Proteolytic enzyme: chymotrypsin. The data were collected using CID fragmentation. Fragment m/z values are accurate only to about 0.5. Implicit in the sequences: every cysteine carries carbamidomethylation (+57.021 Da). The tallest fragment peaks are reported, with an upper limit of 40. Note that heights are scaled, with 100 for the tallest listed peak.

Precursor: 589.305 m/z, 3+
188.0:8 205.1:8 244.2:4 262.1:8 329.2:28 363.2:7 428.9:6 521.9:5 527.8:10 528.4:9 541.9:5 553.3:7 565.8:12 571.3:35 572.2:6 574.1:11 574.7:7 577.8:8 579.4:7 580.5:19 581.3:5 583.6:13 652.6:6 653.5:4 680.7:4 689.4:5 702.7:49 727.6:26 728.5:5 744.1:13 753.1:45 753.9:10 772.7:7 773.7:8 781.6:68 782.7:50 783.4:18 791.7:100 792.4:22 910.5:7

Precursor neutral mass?
1764.893 Da, calculated as (m/z − 1.00728) × 3.

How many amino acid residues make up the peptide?
16 residues long.

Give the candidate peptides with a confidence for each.
AIQTRGGPEKHEVTGW
Assignment confidence: very high

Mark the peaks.
y1+ = 205.1; y2-H2O+ = 244.2; y2+ = 262.1; y8+++ = 329.2; y3+ = 363.2; y7++ = 428.9; y9++ = 541.9; b5-NH3+ = 553.3; y15+++ = 565.8; b11-H2O++ = 579.4; precursor-H2O+++ = 583.6; b13++ = 702.7; y13++ = 727.6; b14-H2O++ = 744.1; b14++ = 753.1; b15++ = 781.6; y14++ = 791.7; b9+ = 910.5

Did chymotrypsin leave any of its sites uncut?
Missed cleavages: none.

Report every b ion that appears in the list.
b9, b13, b14 and b15.